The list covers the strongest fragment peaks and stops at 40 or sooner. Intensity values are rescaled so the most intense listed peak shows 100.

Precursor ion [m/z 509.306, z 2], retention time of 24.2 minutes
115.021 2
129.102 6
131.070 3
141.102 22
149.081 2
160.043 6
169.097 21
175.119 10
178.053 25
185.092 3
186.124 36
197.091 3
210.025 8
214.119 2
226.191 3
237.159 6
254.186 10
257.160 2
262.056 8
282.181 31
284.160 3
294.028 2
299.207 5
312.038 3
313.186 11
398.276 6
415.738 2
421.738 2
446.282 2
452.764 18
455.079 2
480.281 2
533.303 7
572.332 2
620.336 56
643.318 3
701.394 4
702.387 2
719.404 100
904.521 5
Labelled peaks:
175.119  y1+
533.303  y5+
620.336  y6+
719.404  y7+
904.521  y8+
452.764  y8++
299.207  b2+
398.276  b3+
257.160  y2-NH3+
701.394  y7-H2O+
282.181  b2-NH3+
Possible identities:
- LK(cam)VSSTAVR 90%
Mods: carbamidomethylation on K2 | Theoretical neutral mass: 1016.5978 Da | Matched intensity: 55% | Cleavages seen: 5 of 8 | Neutral mass: 1016.597 Da | Order not shown by the fragments: S5-V8

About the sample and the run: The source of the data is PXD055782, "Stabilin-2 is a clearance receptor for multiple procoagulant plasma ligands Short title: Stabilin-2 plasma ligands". organism=Homo sapiens. Sample details: material: cultured cells incubated with human plasma; treatment: human plasma and biotin (TurboID proximity labeling); extract: streptavidin pull-down of biotinylated proteins. Proteolysis: trypsin. These are HCD spectra acquired on Q Exactive.